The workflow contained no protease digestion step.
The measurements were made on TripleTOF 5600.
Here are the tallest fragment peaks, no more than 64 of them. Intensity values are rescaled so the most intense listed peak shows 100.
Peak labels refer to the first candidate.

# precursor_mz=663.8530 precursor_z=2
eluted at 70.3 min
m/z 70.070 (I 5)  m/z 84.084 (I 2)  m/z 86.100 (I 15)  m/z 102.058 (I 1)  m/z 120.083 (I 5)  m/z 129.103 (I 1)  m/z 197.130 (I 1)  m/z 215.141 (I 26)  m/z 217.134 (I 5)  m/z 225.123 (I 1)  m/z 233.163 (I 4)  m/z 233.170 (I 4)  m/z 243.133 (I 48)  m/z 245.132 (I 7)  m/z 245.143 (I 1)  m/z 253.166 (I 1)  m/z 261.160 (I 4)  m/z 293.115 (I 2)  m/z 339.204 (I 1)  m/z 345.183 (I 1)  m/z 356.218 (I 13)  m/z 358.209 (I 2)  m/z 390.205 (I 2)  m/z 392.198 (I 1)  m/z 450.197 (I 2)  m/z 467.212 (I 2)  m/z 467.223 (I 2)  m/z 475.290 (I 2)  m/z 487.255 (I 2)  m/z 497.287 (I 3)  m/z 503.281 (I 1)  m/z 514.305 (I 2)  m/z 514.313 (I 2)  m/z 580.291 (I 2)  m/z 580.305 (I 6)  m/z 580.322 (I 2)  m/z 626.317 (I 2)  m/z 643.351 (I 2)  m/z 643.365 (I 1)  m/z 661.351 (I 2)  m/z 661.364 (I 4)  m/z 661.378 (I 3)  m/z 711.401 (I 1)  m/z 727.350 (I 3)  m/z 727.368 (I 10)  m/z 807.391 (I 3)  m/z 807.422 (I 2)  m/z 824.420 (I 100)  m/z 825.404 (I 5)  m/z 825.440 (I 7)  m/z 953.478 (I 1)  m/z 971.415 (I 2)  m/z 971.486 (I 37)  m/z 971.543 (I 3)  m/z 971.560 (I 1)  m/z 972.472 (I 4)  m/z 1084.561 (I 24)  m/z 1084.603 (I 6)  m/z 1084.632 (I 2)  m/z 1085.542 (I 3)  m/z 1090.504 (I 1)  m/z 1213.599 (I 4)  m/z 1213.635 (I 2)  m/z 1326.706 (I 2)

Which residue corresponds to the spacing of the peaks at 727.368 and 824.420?
Spacing 97.052 -> proline (P), residue mass 97.053.

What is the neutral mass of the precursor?
From (m/z − 1.00728) × 2 we get 1325.691 Da.

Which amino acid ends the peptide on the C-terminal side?
Y = tyrosine.

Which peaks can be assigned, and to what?
imm F at 120.083, a2 at 215.141, b2-H2O at 225.123, IF-CO internal at 233.163, b2 at 243.133, IF internal at 261.160, y2-H2O at 293.115, b3 at 356.218, IFP internal at 358.209, FPF internal at 392.198, y3-NH3 at 450.197, y3 at 467.223, a4 at 475.290, EIFP internal at 487.255, b4 at 503.281, PFLR internal at 514.313, y4 at 580.305, PFLRE internal at 643.351, y5 at 727.368, y6-NH3 at 807.391, y6 at 824.420, y7-H2O at 953.478, y7 at 971.486, y8 at 1084.603, y9 at 1213.635, p at 1326.706

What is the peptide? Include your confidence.
LEIFPFLREY
Est. probability: 99%
Other possibilities: nothing close

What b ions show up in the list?
b2, b3 and b4.

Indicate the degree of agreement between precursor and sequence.
Error in ppm: -7.9 (calculated m/z 663.8583).

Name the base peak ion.
The peak at m/z 824.420 is the ion y6, which here means the last 6 residues (PFLREY), charge 1+.